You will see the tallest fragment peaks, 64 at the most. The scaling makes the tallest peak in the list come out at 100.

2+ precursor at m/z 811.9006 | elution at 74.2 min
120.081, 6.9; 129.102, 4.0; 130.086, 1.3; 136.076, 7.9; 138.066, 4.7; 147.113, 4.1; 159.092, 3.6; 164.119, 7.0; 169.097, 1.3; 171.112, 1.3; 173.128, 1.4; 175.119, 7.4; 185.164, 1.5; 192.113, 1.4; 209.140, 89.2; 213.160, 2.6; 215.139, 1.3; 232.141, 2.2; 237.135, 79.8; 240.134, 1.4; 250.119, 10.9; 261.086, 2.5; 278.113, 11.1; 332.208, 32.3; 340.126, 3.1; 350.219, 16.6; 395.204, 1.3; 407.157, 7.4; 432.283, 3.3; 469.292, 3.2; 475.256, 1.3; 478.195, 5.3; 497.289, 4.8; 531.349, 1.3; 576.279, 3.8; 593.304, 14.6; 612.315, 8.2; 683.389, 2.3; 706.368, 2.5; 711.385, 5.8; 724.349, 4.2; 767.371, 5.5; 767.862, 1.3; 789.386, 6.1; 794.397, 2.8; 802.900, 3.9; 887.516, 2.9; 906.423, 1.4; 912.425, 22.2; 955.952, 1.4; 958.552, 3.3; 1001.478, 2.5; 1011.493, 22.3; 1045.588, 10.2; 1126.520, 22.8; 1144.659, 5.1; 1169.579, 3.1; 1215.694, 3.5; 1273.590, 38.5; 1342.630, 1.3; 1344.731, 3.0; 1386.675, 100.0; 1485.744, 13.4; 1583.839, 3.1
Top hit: HVLFDVTSMPTYGR (confidence 99%)
Precursor error: -3.5 ppm | Share of listed intensity explained: 79% | Cleavages seen: 11 of 13 | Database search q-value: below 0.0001 | Source protein: Cysteine--tRNA ligase (cysS, A0ABX6EGA6) | Position in protein: 152-165 | Neutral mass: 1621.787 Da | Order not shown by the fragments: T7-S8, P10-T11
Fragment ions:
120.081, 6.9 <immonium F>; 129.102, 4.0 <?>; 130.086, 1.3 <?>; 136.076, 7.9 <immonium Y>; 138.066, 4.7 <?>; 147.113, 4.1 <?>; 159.092, 3.6 <?>; 164.119, 7.0 <?>; 169.097, 1.3 <?>; 171.112, 1.3 <?>; 173.128, 1.4 <?>; 175.119, 7.4 <y1>; 185.164, 1.5 <VL-CO internal>; 192.113, 1.4 <?>; 209.140, 89.2 <a2>; 213.160, 2.6 <VL internal>; 215.139, 1.3 <?>; 232.141, 2.2 <y2>; 237.135, 79.8 <b2>; 240.134, 1.4 <?>; 250.119, 10.9 <?>; 261.086, 2.5 <?>; 278.113, 11.1 <?>; 332.208, 32.3 <b3-H2O>; 340.126, 3.1 <?>; 350.219, 16.6 <b3>; 395.204, 1.3 <y3>; 407.157, 7.4 <?>; 432.283, 3.3 <?>; 469.292, 3.2 <a4>; 475.256, 1.3 <VLFD internal>; 478.195, 5.3 <?>; 497.289, 4.8 <b4>; 531.349, 1.3 <?>; 576.279, 3.8 <y5-NH3>; 593.304, 14.6 <y5>; 612.315, 8.2 <b5>; 683.389, 2.3 <a6>; 706.368, 2.5 <?>; 711.385, 5.8 <b6>; 724.349, 4.2 <y6>; 767.371, 5.5 <?>; 767.862, 1.3 <?>; 789.386, 6.1 <?>; 794.397, 2.8 <?>; 802.900, 3.9 <prec-H2O^2+>; 887.516, 2.9 <?>; 906.423, 1.4 <?>; 912.425, 22.2 <y8>; 955.952, 1.4 <?>; 958.552, 3.3 <?>; 1001.478, 2.5 <?>; 1011.493, 22.3 <y9>; 1045.588, 10.2 <?>; 1126.520, 22.8 <y10>; 1144.659, 5.1 <?>; 1169.579, 3.1 <?>; 1215.694, 3.5 <?>; 1273.590, 38.5 <y11>; 1342.630, 1.3 <?>; 1344.731, 3.0 <?>; 1386.675, 100.0 <y12>; 1485.744, 13.4 <y13>; 1583.839, 3.1 <?>

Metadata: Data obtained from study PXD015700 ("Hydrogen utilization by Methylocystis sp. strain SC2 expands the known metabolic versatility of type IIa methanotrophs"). Sample origin: Methylocystis hydrogenophila. Sample details: strain: SC2; material: cells. The protease used was trypsin. Measurements were performed with Q Exactive as the instrument.